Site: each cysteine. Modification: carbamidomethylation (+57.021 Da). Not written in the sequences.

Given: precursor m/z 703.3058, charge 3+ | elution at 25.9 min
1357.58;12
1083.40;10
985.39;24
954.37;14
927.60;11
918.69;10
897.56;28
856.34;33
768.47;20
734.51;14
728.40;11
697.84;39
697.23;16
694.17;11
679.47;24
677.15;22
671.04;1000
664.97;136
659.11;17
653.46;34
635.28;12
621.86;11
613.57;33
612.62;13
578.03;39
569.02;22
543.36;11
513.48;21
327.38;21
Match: NYNDTCENELSFNMTKK, 60%
Fragment assignments: 671.04 (y11^2 or b11^2), 897.56 (b7)

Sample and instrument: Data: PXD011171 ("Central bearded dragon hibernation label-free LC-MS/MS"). Material from Pogona vitticeps was analysed. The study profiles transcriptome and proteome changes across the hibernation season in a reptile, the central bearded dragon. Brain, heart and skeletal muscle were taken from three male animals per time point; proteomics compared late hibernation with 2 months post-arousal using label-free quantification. For digestion, trypsin was used. The spectra were recorded on Orbitrap Fusion Lumos. Low-resolution MS/MS; allow 0.5 m/z on fragment masses.